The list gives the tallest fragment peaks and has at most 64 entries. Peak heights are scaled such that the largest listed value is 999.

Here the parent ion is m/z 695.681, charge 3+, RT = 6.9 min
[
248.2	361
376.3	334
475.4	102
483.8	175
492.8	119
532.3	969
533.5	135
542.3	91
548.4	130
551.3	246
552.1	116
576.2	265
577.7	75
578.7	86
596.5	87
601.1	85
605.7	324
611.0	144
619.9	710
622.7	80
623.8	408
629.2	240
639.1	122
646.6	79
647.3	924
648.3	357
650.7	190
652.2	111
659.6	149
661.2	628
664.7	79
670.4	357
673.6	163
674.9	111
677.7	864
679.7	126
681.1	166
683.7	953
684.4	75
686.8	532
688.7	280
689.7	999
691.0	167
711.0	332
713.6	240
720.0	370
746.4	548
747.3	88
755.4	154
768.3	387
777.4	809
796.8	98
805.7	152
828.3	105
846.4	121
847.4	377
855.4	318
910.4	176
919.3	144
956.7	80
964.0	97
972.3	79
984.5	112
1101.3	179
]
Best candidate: (tmt)-GSSDDHGSEHTVDGVK(tmt)
Certainty: 99%
Lower-ranked matches: none
Formula: C80[13C]8H139N23[15N]2O33
Theoretical neutral mass: 2084.0176 Da
Share of listed intensity explained: 62%
Bond coverage: 11 of 15
Observed mass: 2084.021 Da
Peptide ends: one end was not made by the enzyme
Residues whose order the peaks leave open: G1-D4, D5-H6
Peaks accounted for: 689.7 = prec-H2O+++; 532.3 = y3; 647.3 = y4; 777.4 = b13++; 619.9 = b10++; 661.2 = b11-H2O++; 746.4 = y5; 768.3 = b13-H2O++; 847.4 = y6; 720.0 = b12++; 648.3 = y4 13C; 670.4 = b11++; 376.3 = y1; 711.0 = b12-H2O++; 855.4 = b15++; 576.2 = b4; 551.3 = b9++; 629.2 = y10++; 1101.3 = b9; 755.4 = y12++; 805.7 = b14++; 533.5 = y3 13C; 548.4 = y8-H2O++; 846.4 = b15-H2O++; 492.8 = y7++; 984.5 = y7; 828.3 = b6; 475.4 = y2; 796.8 = b14-H2O++; 542.3 = b9-H2O++ or y13+++; 747.3 = y5 13C; 601.1 = y9++; 972.3 = b8

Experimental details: Sample source (organism): Mus musculus. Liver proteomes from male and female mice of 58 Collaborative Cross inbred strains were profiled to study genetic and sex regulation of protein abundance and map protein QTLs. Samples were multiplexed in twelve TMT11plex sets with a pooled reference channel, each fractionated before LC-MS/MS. Sample details: material: liver; strain: Collaborative Cross inbred strains (mixed); mixed: 10 Collaborative Cross mice of both sexes plus pooled reference channel. The proteins were cleaved with trypsin. Acquisition: CID on Orbitrap Fusion Lumos. Fragment tolerance: 0.5 m/z.